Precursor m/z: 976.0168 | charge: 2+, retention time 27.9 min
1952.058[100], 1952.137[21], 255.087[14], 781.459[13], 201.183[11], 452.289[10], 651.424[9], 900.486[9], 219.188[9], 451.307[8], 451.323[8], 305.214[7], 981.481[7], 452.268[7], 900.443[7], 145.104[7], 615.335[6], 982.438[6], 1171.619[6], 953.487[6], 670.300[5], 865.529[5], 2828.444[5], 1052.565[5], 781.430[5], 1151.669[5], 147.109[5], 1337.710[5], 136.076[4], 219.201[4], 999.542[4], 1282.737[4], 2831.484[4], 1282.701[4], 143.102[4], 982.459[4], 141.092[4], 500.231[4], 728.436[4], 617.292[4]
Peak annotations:
* 451.323 = y1
* 781.459 = y5
* 452.289 = b1
* 615.335 = b2
* 728.436 = b3
* 900.486 = b5
* 999.542 = b6
* 136.076 = immonium Y
* 305.214 = cleaved tag
Best match: [iTRAQ8plex]-FYLGDVGNGAAMK[iTRAQ8plex] (very likely, 90%)
Precursor error: -15.6 ppm
Backbone bonds with an ion: 7 of 12
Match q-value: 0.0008
Residues the ladder does not order: G4-D5, G7-N8, G9-M12

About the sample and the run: Source species: Arachis hypogaea. The sample: run type: fraction series; material: shell; extract: high-pH reversed-phase peptide fraction; itraq channels: mixed treatment conditions. Protease: trypsin. Spectra were acquired on TripleTOF 5600.